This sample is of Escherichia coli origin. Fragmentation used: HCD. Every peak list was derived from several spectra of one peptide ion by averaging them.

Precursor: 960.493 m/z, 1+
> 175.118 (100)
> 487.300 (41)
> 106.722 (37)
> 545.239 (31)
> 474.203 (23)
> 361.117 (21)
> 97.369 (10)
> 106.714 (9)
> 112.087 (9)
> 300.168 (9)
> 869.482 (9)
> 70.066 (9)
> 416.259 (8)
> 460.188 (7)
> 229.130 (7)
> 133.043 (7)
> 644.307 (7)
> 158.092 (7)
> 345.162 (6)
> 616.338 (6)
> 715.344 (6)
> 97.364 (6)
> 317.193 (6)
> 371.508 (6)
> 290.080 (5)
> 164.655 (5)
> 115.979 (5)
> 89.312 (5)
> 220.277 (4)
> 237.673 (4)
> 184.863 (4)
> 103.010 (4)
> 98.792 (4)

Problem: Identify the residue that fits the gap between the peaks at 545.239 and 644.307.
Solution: Gap: 99.068 | Match: valine (V) | Residue mass: 99.068

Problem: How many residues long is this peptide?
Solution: The peptide has 9 residues.

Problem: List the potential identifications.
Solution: ALC(cam)EAVAAR - almost certain

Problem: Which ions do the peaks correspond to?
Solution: y1 at 175.118; y5 at 487.300; b5 at 545.239; b4 at 474.203; internal C(cam)EA at 361.117; immonium R-NH3 at 112.087; y4 at 416.259; internal C(cam)EAV at 460.188; immonium C(cam) at 133.043; b6 at 644.307; b3 at 345.162; y6 at 616.338; b7 at 715.344; y3 at 317.193; internal C(cam)E at 290.080